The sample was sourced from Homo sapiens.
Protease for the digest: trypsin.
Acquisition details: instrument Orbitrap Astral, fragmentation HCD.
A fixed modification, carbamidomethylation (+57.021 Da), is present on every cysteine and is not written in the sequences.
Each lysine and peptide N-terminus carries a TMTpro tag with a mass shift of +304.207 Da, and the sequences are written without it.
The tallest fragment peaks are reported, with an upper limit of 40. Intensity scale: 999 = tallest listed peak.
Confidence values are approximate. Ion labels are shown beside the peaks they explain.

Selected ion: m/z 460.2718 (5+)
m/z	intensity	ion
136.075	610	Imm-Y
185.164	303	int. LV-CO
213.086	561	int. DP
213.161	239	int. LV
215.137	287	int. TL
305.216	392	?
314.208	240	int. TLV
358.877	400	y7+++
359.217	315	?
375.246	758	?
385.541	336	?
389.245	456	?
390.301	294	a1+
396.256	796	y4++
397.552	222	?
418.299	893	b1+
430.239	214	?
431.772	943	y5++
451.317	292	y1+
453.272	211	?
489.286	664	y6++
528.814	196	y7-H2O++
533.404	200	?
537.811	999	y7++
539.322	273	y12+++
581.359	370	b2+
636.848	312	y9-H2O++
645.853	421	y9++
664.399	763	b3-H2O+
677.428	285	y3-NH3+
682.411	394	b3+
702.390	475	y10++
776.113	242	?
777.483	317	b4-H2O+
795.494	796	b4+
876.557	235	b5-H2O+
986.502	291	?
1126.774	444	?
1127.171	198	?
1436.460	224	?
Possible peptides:
  LYTLVLTDPDAPSRK: near certain, 99%
Chemical formula: C92[13C]14H175N21[15N]4O30
Theoretical neutral mass: 2296.3288 Da
Error: -2.7 ppm
Backbone bonds with an ion: 11 of 14
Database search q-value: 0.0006
Measured neutral mass: 2296.323 Da